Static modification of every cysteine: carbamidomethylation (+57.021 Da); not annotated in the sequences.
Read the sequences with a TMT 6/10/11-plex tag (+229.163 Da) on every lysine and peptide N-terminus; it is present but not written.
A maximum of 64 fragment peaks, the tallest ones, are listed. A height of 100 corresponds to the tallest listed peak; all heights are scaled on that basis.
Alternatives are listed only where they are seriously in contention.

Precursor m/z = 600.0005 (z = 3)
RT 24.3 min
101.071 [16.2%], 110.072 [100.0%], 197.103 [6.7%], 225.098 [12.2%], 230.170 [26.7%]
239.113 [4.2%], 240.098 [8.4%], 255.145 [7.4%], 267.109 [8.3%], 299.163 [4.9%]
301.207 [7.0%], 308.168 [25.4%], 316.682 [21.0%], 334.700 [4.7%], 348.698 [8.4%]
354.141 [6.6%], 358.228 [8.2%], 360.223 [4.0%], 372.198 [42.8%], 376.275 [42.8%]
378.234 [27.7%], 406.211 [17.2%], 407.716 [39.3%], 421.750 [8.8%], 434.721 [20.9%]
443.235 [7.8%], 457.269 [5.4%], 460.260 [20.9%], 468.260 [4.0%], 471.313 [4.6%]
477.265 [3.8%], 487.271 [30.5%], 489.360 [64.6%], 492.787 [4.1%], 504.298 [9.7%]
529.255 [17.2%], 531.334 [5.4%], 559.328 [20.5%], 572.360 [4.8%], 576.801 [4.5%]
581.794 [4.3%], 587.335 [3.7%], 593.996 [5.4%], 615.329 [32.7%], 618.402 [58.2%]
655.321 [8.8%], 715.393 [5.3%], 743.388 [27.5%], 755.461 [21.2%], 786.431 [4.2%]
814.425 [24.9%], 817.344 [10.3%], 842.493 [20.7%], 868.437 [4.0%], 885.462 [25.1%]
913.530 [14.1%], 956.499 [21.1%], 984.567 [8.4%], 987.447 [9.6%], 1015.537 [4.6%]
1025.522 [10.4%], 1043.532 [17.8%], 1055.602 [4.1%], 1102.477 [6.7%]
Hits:
1) AGEQQAAASHELK (99%)
Elemental formula: C71[13C]8H130N20[15N]2O25; Calculated mass: 1796.9787 Da; Mass error: +0.6 ppm; Share of listed intensity explained: 68%; Bond coverage: 12 of 12; Protein match: Nuclear mitotic apparatus protein 1 (Numa1, F1LW91); Location: 915-927; Observed mass: 1796.980 Da; Residues whose order the peaks leave open: none
Matched peaks:
* 110.072 = imm H
* 489.360 = y2
* 618.402 = y3
* 376.275 = y1
* 615.329 = b4
* 487.271 = b3
* 378.234 = y4++
* 743.388 = b5
* 230.170 = whole tag
* 885.462 = b7
* 814.425 = b6
* 755.461 = y4
* 956.499 = b8
* 842.493 = y5
* 1043.532 = b9
* 101.071 = imm Q
* 913.530 = y6
* 225.098 = internal SH
* 1025.522 = b9-H2O
* 655.321 = b11++
* 421.750 = y5++
* 984.567 = y7
* 267.109 = internal HE
* 358.228 = b2
* 301.207 = b1
* 197.103 = internal SH-CO
* 354.141 = internal SHE
* 457.269 = y6++
* 593.996 = prec-H2O+++
* 715.393 = a5
* 1015.537 = a9
* 581.794 = b10-H2O++
* 239.113 = internal HE-CO
* 786.431 = a6
* 1055.602 = y8
* 492.787 = y7++
* 868.437 = b7-NH3
* 587.335 = a4

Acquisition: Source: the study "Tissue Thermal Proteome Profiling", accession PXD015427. The sample derives from Rattus norvegicus. Protein cleavage by trypsin. The mass spectrometer used was Q Exactive, with HCD as the fragmentation method.